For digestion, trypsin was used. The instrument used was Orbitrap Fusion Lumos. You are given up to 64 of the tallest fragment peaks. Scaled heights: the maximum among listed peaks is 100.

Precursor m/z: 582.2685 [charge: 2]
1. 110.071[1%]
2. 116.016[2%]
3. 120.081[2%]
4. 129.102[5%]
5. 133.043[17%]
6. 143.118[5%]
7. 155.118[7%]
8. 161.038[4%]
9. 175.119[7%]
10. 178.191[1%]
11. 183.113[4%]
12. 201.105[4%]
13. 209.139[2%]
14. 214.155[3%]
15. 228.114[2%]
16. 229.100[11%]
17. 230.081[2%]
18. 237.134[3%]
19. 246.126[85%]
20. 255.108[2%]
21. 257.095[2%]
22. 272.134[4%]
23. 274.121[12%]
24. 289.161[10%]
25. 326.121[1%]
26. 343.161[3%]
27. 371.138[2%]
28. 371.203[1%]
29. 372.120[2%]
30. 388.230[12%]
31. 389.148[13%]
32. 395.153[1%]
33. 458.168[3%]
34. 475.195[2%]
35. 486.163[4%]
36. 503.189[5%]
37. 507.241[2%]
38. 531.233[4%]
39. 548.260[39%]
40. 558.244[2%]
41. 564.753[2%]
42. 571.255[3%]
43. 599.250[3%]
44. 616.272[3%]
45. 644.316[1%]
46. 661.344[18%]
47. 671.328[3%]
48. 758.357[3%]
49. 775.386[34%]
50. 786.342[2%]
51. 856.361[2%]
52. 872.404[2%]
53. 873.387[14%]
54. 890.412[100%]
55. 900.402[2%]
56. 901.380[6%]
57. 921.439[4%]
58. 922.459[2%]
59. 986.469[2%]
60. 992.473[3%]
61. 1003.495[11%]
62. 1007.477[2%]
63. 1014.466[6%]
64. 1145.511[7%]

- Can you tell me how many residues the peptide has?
  9 residues long.

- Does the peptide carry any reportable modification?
  Yes, the peptide has carbamidomethylation on C1 and carbamidomethylation on C6.

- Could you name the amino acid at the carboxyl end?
  Arginine (R)

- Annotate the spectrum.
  {"y7+": 890.412, "a2+": 246.126, "y4+": 548.260, "y6+": 775.386, "y5+": 661.344, "a1+": 133.043, "y7-NH3+": 873.387, "b3+": 389.148, "b2+": 274.121, "y3+": 388.230, "y8+": 1003.495, "y2+": 289.161, "y1+": 175.119, "b4+": 503.189, "b4-NH3+": 486.163, "y4-NH3+": 531.233, "y2-NH3+": 272.134, "int(LDN)": 343.161, "y6-NH3+": 758.357, "b5-NH3+": 599.250, "b5+": 616.272, "b3-H2O+": 371.138, "y7-H2O+": 872.404, "y8-NH3+": 986.469, "a4+": 475.195, "y3-NH3+": 371.203, "y5-NH3+": 644.316}

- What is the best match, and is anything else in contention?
  C[Carbamidomethyl]LDNLC[Carbamidomethyl]VNR
ID confidence: almost certain

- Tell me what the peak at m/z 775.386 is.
  Peak m/z 775.386 -> y6+: the last 6 residues (NLCVNR), charge 1+.

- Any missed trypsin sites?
  No.